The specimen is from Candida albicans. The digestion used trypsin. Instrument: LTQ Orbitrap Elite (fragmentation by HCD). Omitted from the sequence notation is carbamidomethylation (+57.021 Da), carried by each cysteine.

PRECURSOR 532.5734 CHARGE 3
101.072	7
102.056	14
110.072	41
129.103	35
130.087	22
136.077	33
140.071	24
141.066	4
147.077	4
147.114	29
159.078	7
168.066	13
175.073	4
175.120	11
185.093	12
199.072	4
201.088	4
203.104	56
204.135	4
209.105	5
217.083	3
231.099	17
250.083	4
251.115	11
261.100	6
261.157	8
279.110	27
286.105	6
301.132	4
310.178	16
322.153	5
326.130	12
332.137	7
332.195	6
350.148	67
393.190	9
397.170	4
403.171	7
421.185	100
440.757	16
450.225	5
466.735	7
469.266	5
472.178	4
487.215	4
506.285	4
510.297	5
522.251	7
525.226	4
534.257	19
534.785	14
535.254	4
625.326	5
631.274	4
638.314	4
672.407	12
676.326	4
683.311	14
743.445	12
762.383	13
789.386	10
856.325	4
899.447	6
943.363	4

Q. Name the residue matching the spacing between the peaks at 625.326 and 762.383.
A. The peaks are 137.057 apart, matching histidine (H) with residue mass 137.059.

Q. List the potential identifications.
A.
1) TESSEYHHDSLYK - almost certain, 99%

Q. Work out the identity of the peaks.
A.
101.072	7 none
102.056	14 imm. E
110.072	41 imm. H
129.103	35 y1-H2O
130.087	22 y1-NH3
136.077	33 imm. Y
140.071	24 none
141.066	4 none
147.077	4 y2-NH3²⁺
147.114	29 y1
159.078	7 none
168.066	13 none
175.073	4 none
175.120	11 none
185.093	12 none
199.072	4 none
201.088	4 none
203.104	56 a2
204.135	4 none
209.105	5 none
217.083	3 none
231.099	17 b2
250.083	4 none
251.115	11 none
261.100	6 none
261.157	8 none
279.110	27 none
286.105	6 none
301.132	4 none
310.178	16 y2
322.153	5 none
326.130	12 none
332.137	7 none
332.195	6 none
350.148	67 none
393.190	9 none
397.170	4 none
403.171	7 none
421.185	100 none
440.757	16 none
450.225	5 y7²⁺
466.735	7 none
469.266	5 none
472.178	4 none
487.215	4 none
506.285	4 none
510.297	5 y4
522.251	7 none
525.226	4 none
534.257	19 none
534.785	14 none
535.254	4 none
625.326	5 y5
631.274	4 none
638.314	4 none
672.407	12 none
676.326	4 none
683.311	14 y11²⁺
743.445	12 none
762.383	13 y6
789.386	10 none
856.325	4 none
899.447	6 y7
943.363	4 none